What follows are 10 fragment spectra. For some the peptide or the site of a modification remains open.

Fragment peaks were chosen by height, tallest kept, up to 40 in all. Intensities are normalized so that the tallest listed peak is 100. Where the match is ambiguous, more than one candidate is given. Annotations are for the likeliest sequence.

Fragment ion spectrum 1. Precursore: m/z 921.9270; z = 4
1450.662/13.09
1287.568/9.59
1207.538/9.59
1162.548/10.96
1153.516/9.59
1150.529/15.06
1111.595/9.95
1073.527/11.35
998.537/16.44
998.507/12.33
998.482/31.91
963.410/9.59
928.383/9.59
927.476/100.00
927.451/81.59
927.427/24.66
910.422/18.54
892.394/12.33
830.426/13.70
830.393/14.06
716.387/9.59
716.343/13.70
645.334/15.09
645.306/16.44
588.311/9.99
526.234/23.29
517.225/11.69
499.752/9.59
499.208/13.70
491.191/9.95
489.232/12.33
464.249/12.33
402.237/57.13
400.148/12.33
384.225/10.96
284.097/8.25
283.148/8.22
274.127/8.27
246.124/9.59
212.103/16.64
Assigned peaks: y4 (402.237), y9 (830.393), y10 +P (927.451), y11 +A (998.482), y11++ (499.752), y12 +L (1111.595), b6 (517.225), b9 +FNN (892.394), b10 +A (963.410), b20++ (1150.529), b21++ +N (1207.538), b22++ +C[Carbamidomethyl] (1287.568), y4-H2O (384.225), y10-NH3 (910.422), b5-H2O (400.148), b6-H2O (499.208), a6 (489.232), int. PN (212.103)
Peptide call: SSEGGVFNNAAQVW[Trp->Kynurenin]NHTFYWNC[Carbamidomethyl]LAPNAGGEPTGK
Probability: 20%
Competing matches: SSEGGVFNNAAQVWNHTFYW[Trp->Kynurenin]NC[Carbamidomethyl]LAPNAGGEPTGK 20%; something else 60%
Too few site-determining ions to place the modification firmly.

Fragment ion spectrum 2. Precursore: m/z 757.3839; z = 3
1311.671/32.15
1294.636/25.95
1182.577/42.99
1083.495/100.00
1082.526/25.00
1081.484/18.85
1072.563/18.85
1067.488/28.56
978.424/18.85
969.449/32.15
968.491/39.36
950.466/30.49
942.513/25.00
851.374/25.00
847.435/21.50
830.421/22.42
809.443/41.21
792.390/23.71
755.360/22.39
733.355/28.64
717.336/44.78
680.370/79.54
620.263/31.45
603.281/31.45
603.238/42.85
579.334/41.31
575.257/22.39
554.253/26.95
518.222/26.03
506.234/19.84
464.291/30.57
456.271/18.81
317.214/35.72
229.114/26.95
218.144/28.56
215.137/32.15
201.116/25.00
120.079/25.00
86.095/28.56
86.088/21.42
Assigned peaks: y3 +VAK (317.214), y4 +F (464.291), y6 +TD (680.370), y8 +C[Carbamidomethyl]Q[Deamidated] (969.449), y9 +N (1083.495), y10 +V (1182.577), b2 +ID (229.114), b6 (620.263), b7 +I (733.355), y7-NH3 (792.390), b6-NH3 (603.238), b9-NH3 (942.513), Imm-L/I (86.095), Imm-F (120.079)
Peptide call: IDGNYGIILEVNC[Carbamidomethyl]Q[Deamidated]TDFVAK
Probability: 75%
Competing matches: IDGNYGIILEVN[Deamidated]C[Carbamidomethyl]QTDFVAK 15%; something else 10%
Too few site-determining ions to place the modification firmly.
Species: Escherichia coli

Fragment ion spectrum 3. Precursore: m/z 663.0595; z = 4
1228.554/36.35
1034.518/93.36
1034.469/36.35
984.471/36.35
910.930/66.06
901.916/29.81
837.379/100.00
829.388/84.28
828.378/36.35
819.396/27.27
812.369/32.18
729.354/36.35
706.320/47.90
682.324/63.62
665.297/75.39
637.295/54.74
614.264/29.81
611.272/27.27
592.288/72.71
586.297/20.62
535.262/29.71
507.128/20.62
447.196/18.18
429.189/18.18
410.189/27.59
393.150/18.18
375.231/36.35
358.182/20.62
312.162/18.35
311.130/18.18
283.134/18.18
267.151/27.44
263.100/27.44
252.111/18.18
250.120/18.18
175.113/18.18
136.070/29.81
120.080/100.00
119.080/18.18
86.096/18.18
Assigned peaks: y3 +TVR (375.231), y4 +C[Carbamidomethyl] (535.262), y5 +G (592.288), y6 +N (706.320), y9 +SQI (1034.518), y13++ (729.354), y15++ +DT (837.379), y16++ +F (910.930), y17++ +F (984.471), b6 (682.324), b7 +F (829.388), y15-H2O++ (828.378), y16-H2O++ (901.916), b6-NH3 (665.297), b7-NH3 (812.369), Imm-L/I (86.096), Imm-F (120.080)
Peptide call: VAFSNYFFDTTQGHSQINGC[Carbamidomethyl]TVR
Probability: 90%
Matched intensity: 63%; Bond coverage: 9 of 22; Species: Escherichia coli

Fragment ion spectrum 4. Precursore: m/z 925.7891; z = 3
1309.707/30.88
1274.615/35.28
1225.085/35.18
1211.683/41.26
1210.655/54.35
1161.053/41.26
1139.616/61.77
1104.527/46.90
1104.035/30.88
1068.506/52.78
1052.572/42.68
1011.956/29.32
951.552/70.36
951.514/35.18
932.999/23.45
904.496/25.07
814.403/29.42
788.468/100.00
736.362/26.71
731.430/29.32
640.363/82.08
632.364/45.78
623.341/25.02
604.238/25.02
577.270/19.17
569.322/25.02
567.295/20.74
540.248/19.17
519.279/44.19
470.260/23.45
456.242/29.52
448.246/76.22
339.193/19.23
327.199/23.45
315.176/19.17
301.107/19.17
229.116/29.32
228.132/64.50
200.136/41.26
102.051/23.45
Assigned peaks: y4 (448.246), y5 +A (519.279), y6 +L (632.364), y7 +V (731.430), y8 +G (788.468), y9 +Y (951.514), y10 +T (1052.572), y11 +S (1139.616), y12 +A (1210.655), y13 +V (1309.707), y19++ (1011.956), y20++ +I (1068.506), y21++ +A (1104.035), y23++ +EL (1225.085), y24++ +V (1274.615), b2 +NI (228.132), b3 +V (327.199), b4 +E (456.242), b5 +L (569.322), b6 +A (640.363), b6-NH3 (623.341), a2 (200.136), int. VE (229.116), y21++ M+1 (1104.527)
Peptide call: NIVELAIEAGC[Carbamidomethyl]NC[Carbamidomethyl]VASTYGVLASVSR + a sodium ion in place of a proton (+21.982 Da) (site open)
Probability: 90%
Species: Escherichia coli

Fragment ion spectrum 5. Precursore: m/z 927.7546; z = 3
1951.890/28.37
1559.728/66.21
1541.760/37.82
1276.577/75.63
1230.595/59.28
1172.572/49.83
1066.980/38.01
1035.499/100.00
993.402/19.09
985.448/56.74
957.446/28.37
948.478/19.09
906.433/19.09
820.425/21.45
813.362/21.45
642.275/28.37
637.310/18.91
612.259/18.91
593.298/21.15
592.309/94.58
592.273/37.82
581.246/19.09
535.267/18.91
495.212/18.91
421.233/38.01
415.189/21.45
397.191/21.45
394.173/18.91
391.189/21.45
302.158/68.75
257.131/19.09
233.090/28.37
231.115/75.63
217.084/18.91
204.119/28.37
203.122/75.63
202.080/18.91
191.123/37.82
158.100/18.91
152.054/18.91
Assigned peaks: y4 (535.267), y9 (1035.499), y14 (1559.728), b2 +MV (231.115), b3 +A (302.158), b7 (813.362), y17-NH3 (1951.890), a2 (203.122)
Peptide call: MVAFSNYFFDTTQGHSQIN[Deamidated]GC[Carbamidomethyl]TVR
Probability: 70%
Competing matches: MVAFSNYFFDTTQGHSQ[Deamidated]INGC[Carbamidomethyl]TVR 15%; something else 15%
Too few site-determining ions to place the modification firmly.
Species: Escherichia coli

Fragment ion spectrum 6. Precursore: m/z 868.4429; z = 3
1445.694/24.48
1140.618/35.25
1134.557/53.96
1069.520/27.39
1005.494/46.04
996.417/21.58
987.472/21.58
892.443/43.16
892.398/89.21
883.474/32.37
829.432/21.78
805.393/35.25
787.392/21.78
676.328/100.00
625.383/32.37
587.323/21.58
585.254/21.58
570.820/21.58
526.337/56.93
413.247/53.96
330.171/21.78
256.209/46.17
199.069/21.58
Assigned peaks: y6 (676.328), y8 +SE (892.398), y9 +I (1005.494), b3 +[Carbamidomethyl]-LIE (413.247), b5 +LV (625.383), b7 +EE (883.474), b10 +SGI (1140.618), y9-H2O (987.472), y13-H2O (1445.694)
Peptide call: [Carbamidomethyl]-LIELVEESGISELEISEGEESVR
Probability: 40%
Competing matches: something else 60%

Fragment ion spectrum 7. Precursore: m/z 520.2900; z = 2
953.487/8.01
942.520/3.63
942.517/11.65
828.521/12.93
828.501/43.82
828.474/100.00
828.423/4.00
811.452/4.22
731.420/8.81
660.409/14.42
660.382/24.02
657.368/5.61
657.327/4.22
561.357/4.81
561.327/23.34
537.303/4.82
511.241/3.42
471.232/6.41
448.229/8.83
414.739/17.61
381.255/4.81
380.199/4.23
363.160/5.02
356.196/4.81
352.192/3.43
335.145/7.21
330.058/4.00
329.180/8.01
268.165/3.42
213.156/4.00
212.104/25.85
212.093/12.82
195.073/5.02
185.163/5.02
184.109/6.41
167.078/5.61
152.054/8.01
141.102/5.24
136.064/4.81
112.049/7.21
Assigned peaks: y2 +C[Carbamidomethyl]R (335.145), y3 +I (448.229), y4 +L (561.327), y5 +V (660.382), y6 +A (731.420), y7 +P (828.474), y7++ (414.739), y8 +N (942.520), b2 +PN (212.104), b4 +PA (380.199), y7-NH3 (811.452), b2-NH3 (195.073), b4-NH3 (363.160), a2 (184.109), int. PAV (268.165)
Peptide call: PNPAVLIC[Carbamidomethyl]R
Probability: 99%
Matched intensity: 55%; Bond coverage: 7 of 8; Species: Escherichia coli

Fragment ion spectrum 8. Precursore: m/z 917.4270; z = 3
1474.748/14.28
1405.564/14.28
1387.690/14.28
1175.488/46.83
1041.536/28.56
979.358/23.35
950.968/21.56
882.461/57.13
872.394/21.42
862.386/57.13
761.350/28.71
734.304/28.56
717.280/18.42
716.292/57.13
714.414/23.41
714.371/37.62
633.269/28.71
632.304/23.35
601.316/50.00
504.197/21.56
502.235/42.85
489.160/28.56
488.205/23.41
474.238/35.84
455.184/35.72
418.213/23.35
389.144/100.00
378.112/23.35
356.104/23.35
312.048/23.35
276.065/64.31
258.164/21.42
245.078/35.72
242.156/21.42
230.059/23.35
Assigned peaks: y3 +EDD (378.112), b2 +C[Carbamidomethyl]D (276.065), b3 +L (389.144), b4 +L (502.235), b6 +VI (714.371), a4 (474.238)
Peptide call: C[Carbamidomethyl]DLLVIKPDQYQTPVELDDEEDD isolated at M+1
Probability: 40%
Competing matches: C[Carbamidomethyl]DLLVIKPDQYQ[Deamidated]TPVELDDEEDD 10%; C[Carbamidomethyl]DLLVIKPDQ[Deamidated]YQTPVELDDEEDD 5%; something else 45%

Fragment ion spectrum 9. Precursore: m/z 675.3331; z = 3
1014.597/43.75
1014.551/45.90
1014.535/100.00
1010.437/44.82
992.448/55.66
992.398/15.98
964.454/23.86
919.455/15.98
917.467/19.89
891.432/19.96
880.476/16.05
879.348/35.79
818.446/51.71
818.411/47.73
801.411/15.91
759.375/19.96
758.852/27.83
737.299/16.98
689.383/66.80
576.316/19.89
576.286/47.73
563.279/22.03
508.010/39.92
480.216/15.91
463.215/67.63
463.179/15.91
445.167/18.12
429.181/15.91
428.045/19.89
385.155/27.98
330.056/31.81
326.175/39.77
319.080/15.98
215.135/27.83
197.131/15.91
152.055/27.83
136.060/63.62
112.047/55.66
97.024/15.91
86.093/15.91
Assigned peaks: y3 +QC[Carbamidomethyl]R (463.215), y4 +I (576.286), y5 +L (689.383), y6 +E (818.411), y8 +PV (1014.535), y14++ (891.432), b8 (1010.437), b3-H2O (385.155), b7-H2O (879.348)
Peptide call: ELC[Carbamidomethyl]QN[Deamidated]HNIPVELIQC[Carbamidomethyl]R
Probability: 45%
Competing matches: ELC[Carbamidomethyl]QNHN[Deamidated]IPVELIQC[Carbamidomethyl]R 25%; ELC[Carbamidomethyl]Q[Deamidated]NHNIPVELIQC[Carbamidomethyl]R 15%
Too few site-determining ions to place the modification firmly.
Species: Escherichia coli

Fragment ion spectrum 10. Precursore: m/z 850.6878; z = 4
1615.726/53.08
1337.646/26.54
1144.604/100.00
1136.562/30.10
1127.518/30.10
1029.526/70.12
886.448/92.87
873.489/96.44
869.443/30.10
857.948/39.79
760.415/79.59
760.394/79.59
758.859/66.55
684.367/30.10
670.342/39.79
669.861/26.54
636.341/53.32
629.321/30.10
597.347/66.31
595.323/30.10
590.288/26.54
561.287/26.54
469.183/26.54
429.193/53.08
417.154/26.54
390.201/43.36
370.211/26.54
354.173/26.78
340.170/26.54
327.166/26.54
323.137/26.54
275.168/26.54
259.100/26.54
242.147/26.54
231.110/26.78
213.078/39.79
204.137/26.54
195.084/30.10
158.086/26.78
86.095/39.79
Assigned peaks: y2 +GK (204.137), y3 +A (275.168), y4 +D (390.201), y6 +FV (636.341), y11 (1029.526), y15++ (758.859), y18++ +GVV (886.448), b2 +[Carbamidomethyl]-IA (242.147), b3 +Q (370.211), b5 +VQ (597.347), b6 +Y (760.394), b7 +L (873.489), b10 +VDG (1144.604), Imm-L/I (86.095)
Peptide call: [Carbamidomethyl]-IAQVQYLVDGLEEIGVVC[Carbamidomethyl]QQAGGHAAFVDAGK
Probability: 40%
Competing matches: something else 60%

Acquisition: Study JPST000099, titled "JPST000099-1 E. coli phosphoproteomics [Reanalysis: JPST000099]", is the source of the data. In terms of species, the sample is from Escherichia coli. Digest: trypsin. Note that the instrument was TripleTOF 5600.